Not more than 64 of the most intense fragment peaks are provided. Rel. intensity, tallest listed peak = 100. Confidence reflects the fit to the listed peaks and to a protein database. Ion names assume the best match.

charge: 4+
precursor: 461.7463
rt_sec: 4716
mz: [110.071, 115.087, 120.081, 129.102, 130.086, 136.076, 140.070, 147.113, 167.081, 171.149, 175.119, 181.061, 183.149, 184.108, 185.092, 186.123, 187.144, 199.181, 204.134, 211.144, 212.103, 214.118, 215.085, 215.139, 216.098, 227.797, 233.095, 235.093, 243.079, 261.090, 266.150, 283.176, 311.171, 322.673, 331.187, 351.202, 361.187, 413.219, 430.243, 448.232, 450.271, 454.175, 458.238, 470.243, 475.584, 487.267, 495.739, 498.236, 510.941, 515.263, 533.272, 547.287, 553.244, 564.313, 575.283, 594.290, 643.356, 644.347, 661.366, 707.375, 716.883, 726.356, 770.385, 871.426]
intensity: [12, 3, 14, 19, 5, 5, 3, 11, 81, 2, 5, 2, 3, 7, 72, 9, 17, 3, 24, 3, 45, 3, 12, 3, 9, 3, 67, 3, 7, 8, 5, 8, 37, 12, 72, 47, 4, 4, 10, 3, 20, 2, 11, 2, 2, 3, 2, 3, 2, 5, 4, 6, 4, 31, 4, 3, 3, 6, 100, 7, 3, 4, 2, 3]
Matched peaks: [(175.12, "y1"), (770.39, "y6"), (871.43, "y7"), (716.88, "y12²⁺"), (216.10, "b2"), (495.74, "y8-H2O²⁺"), (110.07, "Imm-H")]
Assignment: SQVPPLLTHTEELSHR (confidence 0.90)
Modifications: none
Elemental formula: C80H130N24O26
Theoretical neutral mass: 1842.9588 Da
Mass error: -1.5 ppm
Matched intensity: 4%
Protein: Dystonin (Dst, Q91ZU6)
Location: 2819-2834
Stretches of unproven order: S1-Q2, V3-P4, P5-H9, E11-H15
Probable second peptide in the scan: EMPNVFGK/2 at m/z 461.23, with y1 147.11, y2 204.13, b2 261.09, y3 351.20, y4 450.27, y5 564.31, y6 661.37

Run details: Organism: Mus musculus. Digestion was done with trypsin. Fragmentation: HCD; instrument: Orbitrap Exploris 480.